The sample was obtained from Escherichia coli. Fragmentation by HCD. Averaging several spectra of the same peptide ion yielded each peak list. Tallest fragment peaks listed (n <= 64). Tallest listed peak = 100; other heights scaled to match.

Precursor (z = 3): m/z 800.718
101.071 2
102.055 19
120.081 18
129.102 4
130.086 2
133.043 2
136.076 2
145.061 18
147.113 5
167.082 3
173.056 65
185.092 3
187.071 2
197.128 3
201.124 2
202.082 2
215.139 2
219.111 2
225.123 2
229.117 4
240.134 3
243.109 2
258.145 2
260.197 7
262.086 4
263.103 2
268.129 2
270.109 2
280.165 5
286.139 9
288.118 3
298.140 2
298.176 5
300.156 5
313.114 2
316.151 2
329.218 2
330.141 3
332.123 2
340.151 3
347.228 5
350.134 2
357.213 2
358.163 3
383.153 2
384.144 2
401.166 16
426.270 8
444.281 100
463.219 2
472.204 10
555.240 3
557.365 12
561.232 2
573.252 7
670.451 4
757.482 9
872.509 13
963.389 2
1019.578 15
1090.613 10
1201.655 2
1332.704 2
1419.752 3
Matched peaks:
m/z 147.113: y1
m/z 260.197: y2
m/z 347.228: y3
m/z 444.281: y4
m/z 557.365: y5
m/z 670.451: y6
m/z 757.482: y7
m/z 872.509: y8
m/z 1019.578: y9
m/z 1090.613: y10
m/z 1332.704: y12
m/z 1419.752: y13
m/z 173.056: b1
m/z 286.139: b2
m/z 401.166: b3
m/z 472.204: b4
m/z 573.252: b5
m/z 129.102: y1-H2O
m/z 130.086: y1-NH3
m/z 329.218: y3-H2O
m/z 426.270: y4-H2O
m/z 1201.655: y11-NH3
m/z 268.129: b2-H2O
m/z 383.153: b3-H2O
m/z 555.240: b5-H2O
m/z 963.389: b8-H2O
m/z 145.061: a1
m/z 258.145: a2
m/z 167.082: PS-H2O internal
m/z 185.092: PS internal
m/z 187.071: DA internal
m/z 201.124: SL internal
m/z 202.082: SN internal
m/z 219.111: AF internal
m/z 229.117: ID internal
m/z 243.109: NQ internal
m/z 262.086: TC(+57.02) internal
m/z 263.103: FD internal
m/z 270.109: DAT-H2O internal
m/z 280.165: IPS-H2O internal
m/z 288.118: DAT internal
m/z 298.140: DSL-H2O internal
m/z 298.176: IPS internal
m/z 300.156: IDA internal
m/z 316.151: DSL internal
m/z 330.141: SNQ internal
m/z 332.123: FDS-H2O internal
m/z 350.134: FDS internal
m/z 463.219: FDSL internal
m/z 101.071: imm Q
m/z 102.055: imm E
m/z 120.081: imm F
m/z 133.043: imm C(cam)
Leading candidate: (+43.01)-EIDATC(+57.02)TFSNQAFDSLIPSLK
Posterior probability: 0.99
Backbone bonds with an ion: 17 of 20; Protein: Putative ABC transporter arginine-binding protein 2 (artI, P30859); Protein's organism: Escherichia coli